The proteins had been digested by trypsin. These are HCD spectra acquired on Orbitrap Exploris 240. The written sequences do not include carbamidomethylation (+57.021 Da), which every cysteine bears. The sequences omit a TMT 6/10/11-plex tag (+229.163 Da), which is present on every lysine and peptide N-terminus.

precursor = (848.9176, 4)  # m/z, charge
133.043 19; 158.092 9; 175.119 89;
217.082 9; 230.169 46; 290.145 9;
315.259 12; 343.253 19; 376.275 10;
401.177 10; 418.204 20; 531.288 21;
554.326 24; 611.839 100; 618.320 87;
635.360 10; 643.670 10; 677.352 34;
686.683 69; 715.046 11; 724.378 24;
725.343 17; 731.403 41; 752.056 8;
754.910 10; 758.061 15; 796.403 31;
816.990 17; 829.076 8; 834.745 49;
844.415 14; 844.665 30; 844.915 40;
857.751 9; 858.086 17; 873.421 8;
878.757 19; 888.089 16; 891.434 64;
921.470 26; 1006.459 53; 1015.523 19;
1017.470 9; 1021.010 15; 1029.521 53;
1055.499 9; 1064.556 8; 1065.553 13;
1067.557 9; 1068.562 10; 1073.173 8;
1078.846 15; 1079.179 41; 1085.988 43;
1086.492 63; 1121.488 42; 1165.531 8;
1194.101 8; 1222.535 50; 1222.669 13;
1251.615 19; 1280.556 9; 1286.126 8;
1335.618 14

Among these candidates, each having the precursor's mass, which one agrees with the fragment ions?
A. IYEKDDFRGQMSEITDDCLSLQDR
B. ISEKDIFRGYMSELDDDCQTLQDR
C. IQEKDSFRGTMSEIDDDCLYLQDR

The answer is A. The b and y ions that match come to 28 for A, 6 for B and 6 for C.

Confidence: almost certain, 99%
What each peak is: C(cam) immonium at 133.04 | y1-NH3 at 158.09 | y1 at 175.12 | internal-SE at 217.08 | whole tag at 230.17 | y2 at 290.15 | a1 at 315.26 | b1 at 343.25 | y3-NH3 at 401.18 | y3 at 418.20 | y4 at 531.29 | b5^2+ at 554.33 | b6^2+ at 611.84 | y5 at 618.32 | b3 at 635.36 | b12^3+ at 643.67 | b13^3+ at 686.68 | b14^3+ at 724.38 | y6 at 731.40 | b8-NH3^2+ at 754.91 | b15^3+ at 758.06 | b16^3+ at 796.40 | b17^3+ at 834.75 | p-H2O^4+ at 844.42 | p-NH3^4+ at 844.67 | p-NH3^4+ M+1 at 844.92 | y7-H2O at 873.42 | b18^3+ at 888.09 | y7 at 891.43 | y8 at 1006.46 | y23^3+ at 1017.47 | b13-NH3^2+ at 1021.01 | b13^2+ at 1029.52 | y18^2+ at 1085.99 | y18^2+ M+1 at 1086.49 | y9 at 1121.49 | b16^2+ at 1194.10 | y10 at 1222.54 | b6 at 1222.67 | b17^2+ at 1251.62 | y11 at 1335.62